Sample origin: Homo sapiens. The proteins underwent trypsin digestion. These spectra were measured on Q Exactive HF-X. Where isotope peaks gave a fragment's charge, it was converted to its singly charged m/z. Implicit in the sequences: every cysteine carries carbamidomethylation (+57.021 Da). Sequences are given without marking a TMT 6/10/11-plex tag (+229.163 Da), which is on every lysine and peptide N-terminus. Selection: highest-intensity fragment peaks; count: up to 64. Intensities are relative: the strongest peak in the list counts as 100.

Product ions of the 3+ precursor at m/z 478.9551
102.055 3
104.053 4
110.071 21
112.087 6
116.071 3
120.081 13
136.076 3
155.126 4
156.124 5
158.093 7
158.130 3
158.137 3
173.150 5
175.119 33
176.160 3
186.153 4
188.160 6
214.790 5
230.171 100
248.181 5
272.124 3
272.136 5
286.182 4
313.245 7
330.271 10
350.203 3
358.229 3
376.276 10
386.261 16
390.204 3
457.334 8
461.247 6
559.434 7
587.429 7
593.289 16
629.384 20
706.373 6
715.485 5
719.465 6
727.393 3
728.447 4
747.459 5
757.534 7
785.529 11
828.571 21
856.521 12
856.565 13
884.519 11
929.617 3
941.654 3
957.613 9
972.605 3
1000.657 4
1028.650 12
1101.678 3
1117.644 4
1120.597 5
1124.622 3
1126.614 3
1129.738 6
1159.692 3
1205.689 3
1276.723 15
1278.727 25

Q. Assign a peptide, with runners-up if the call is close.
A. {"QKLEAMTR": 0.99}

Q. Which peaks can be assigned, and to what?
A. immonium E at 102.06, immonium M at 104.05, immonium R-NH3 at 112.09, y1-NH3 at 158.09, y1 at 175.12, cleaved tag at 230.17, b1 at 358.23, b2 at 715.49, b3 at 828.57, a4 at 929.62, b4 at 957.61, a5 at 1000.66, b5 at 1028.65, b6 at 1159.69